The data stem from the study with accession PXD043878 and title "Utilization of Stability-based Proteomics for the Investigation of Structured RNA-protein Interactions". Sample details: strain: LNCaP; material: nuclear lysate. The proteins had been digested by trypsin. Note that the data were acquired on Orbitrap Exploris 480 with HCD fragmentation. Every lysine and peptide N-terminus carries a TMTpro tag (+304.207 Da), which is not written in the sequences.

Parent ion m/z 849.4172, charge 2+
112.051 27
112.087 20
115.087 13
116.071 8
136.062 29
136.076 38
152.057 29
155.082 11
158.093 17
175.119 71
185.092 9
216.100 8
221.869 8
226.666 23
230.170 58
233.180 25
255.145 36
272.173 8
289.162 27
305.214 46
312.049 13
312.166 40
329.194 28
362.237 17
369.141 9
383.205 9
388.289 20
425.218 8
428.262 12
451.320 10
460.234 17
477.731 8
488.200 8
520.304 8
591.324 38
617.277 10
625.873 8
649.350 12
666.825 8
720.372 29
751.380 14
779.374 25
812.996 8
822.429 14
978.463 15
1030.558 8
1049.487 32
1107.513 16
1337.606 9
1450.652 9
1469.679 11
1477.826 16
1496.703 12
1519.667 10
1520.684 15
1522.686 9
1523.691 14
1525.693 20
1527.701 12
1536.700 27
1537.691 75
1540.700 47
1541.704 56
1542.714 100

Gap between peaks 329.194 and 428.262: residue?
The gap comes to 99.068. The residue that fits is valine (V), residue mass 99.068.

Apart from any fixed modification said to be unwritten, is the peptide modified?
No.

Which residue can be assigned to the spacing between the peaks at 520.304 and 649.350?
The difference is 129.046, which corresponds to glutamate (E), residue mass 129.043.

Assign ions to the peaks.
175.119	y1 +R
272.173	y2 +P
329.194	y3 +G
428.262	y4 +V
591.324	y5 +Y
1049.487	y9
362.237	b1 +G
520.304	b3 +TG
649.350	b4 +E
978.463	b7 +AEE
1107.513	b8 +E
158.093	y1-NH3
255.145	y2-NH3
312.166	y3-NH3
112.087	immonium R-NH3
136.076	immonium Y
305.214	tag ion

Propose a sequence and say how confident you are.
{"GTGEAEEEYVGPR": "99%"}

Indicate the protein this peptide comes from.
Bystin (BYSL, Q13895), residues 41 to 53.